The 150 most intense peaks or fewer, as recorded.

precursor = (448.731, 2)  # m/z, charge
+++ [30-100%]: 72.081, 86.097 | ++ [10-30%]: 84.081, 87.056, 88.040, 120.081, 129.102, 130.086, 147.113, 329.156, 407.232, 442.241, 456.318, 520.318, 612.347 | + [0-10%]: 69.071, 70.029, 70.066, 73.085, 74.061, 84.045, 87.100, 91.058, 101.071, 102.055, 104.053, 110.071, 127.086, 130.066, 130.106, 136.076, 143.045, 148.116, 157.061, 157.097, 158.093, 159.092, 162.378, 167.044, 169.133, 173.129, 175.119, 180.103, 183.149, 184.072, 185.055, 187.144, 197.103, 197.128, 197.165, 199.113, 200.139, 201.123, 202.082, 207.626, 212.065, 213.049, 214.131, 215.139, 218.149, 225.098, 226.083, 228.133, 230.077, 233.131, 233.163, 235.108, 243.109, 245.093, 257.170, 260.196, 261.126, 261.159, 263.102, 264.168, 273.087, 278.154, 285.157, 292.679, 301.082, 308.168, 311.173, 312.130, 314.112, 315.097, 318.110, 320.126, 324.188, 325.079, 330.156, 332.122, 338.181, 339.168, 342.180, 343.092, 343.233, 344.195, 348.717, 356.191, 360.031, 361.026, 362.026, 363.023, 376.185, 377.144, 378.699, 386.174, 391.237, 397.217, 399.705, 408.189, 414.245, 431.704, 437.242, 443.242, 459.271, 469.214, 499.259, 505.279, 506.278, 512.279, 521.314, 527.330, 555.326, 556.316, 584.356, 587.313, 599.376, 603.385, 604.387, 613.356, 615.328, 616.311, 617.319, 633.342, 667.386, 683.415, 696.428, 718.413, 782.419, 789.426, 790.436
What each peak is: y1 +K = 147.11, y2 +I = 260.20, y3 +M[Oxidation] = 407.23, y4 +L = 520.32, y5 +F = 667.39, y6 +D = 782.42, b2 +ND = 230.08, b3 +F = 377.14, y1-18 = 129.10, y1-17 = 130.09, y3-64 = 343.23, y4-64 = 456.32, y5-64 = 603.39, y6-64 = 718.41, b2-18 = 212.07, b2-17 = 213.05, a1 = 87.06, a2 = 202.08, internal DFL = 376.19, Imm-K-17 = 84.08, Imm-L/I = 86.10, Imm-D = 88.04, Imm-M = 104.05, Imm-F = 120.08, Imm-L/I iso1 = 87.10, y1-18 iso1 = 130.11, y1 iso1 = 148.12, y5-64 iso1 = 604.39
Top candidate: NDFLM[Oxidation]IK
Est. probability: 99%
Not ruled out: none
Modifications: oxidation on M5
Formula: C40H65N9O12S
Theoretical neutral mass: 895.4473 Da
Intensity explained: 43%
Bonds covered: 6 of 6
Observed mass: 895.447 Da
Probably co-isolated: GRDLIGVQNLMK (3+, m/z 448.59): b2 = 214.13, y2 = 278.15, b3 = 329.16, y3 = 391.24, b4 = 442.24, y4 = 505.28, b5 = 555.33, b6 = 612.35, y5 = 633.34, y7 = 789.43

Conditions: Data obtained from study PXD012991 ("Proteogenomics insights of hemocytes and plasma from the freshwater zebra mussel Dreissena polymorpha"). Sample source (organism): Dreissena polymorpha. Proteogenomic study of zebra mussel hemolymph combining RNA-seq-derived protein databases with shotgun proteomics to discover immune proteins in hemocytes and plasma. Four hemolymph-derived protein samples were analysed. Peptides were generated by digestion with trypsin. The peptides were measured on Q Exactive.